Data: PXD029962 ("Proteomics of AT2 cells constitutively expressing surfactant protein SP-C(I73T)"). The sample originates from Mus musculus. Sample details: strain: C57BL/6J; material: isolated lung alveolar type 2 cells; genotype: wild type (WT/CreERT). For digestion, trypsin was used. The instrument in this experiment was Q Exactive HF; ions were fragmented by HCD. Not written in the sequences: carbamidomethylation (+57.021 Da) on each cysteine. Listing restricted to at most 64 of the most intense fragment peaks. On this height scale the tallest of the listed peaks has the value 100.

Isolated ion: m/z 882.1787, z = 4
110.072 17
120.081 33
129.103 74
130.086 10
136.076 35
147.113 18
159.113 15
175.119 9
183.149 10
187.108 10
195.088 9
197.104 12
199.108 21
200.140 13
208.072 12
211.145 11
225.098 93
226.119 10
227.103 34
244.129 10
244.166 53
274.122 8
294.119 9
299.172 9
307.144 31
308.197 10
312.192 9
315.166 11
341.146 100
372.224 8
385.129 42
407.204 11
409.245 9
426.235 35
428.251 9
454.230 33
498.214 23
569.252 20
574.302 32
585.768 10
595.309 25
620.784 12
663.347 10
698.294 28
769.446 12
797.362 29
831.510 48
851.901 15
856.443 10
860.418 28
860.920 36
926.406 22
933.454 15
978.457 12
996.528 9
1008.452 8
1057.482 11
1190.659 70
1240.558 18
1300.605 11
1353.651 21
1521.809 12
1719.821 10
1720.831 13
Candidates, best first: not identified
Neutral mass: 3524.686 Da